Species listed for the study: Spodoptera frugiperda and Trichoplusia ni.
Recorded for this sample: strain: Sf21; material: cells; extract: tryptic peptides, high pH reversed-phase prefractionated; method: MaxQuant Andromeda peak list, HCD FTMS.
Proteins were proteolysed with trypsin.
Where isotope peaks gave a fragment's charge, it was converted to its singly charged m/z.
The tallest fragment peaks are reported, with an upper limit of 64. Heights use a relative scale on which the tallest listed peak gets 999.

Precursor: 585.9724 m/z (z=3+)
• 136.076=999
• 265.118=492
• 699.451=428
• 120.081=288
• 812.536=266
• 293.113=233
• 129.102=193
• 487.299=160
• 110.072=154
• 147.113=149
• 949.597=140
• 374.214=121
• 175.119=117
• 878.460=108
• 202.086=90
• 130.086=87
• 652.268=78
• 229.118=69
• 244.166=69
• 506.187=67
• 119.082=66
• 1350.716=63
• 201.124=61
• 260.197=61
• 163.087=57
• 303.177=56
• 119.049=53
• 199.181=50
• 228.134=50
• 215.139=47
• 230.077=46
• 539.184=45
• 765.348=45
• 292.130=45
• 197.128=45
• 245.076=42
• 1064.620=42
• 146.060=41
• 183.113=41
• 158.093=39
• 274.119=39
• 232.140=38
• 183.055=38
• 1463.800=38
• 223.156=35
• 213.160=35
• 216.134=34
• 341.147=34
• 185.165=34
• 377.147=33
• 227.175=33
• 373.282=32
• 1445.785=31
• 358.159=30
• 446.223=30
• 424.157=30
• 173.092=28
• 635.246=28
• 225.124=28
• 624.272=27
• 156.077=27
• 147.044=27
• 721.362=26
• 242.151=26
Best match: YELDNGN(deam)HIIVLAAGR, about even; alternatively YELDN(deam)GNHIIVLAAGR, about even
Fragment annotation (first sequence):
• 136.076=999 imm Y
• 265.118=492 a2
• 699.451=428 y7
• 120.081=288 ?
• 812.536=266 y8
• 293.113=233 b2
• 129.102=193 ?
• 487.299=160 y5
• 110.072=154 imm H
• 147.113=149 ?
• 949.597=140 y9
• 374.214=121 y4
• 175.119=117 y1
• 878.460=108 parent(2+)
• 202.086=90 ?
• 130.086=87 ?
• 652.268=78 ?
• 229.118=69 LD internal
• 244.166=69 ?
• 506.187=67 ?
• 119.082=66 ?
• 1350.716=63 y13
• 201.124=61 LD-28 internal
• 260.197=61 ?
• 163.087=57 ?
• 303.177=56 y3
• 119.049=53 ?
• 199.181=50 II-28 internal
• 228.134=50 ?
• 215.139=47 ?
• 230.077=46 DN internal
• 539.184=45 ?
• 765.348=45 ?
• 292.130=45 ?
• 197.128=45 ?
• 245.076=42 ?
• 1064.620=42 y10
• 146.060=41 ?
• 183.113=41 ?
• 158.093=39 y1-17
• 274.119=39 ?
• 232.140=38 y2
• 183.055=38 ?
• 1463.800=38 y14
• 223.156=35 ?
• 213.160=35 IV internal
• 216.134=34 ?
• 341.147=34 ?
• 185.165=34 IV-28 internal
• 377.147=33 ?
• 227.175=33 II internal
• 373.282=32 ?
• 1445.785=31 y14-18
• 358.159=30 ELD internal
• 446.223=30 ?
• 424.157=30 NGN(deam)H internal
• 173.092=28 ?
• 635.246=28 ?
• 225.124=28 ?
• 624.272=27 ?
• 156.077=27 ?
• 147.044=27 ?
• 721.362=26 ?
• 242.151=26 ?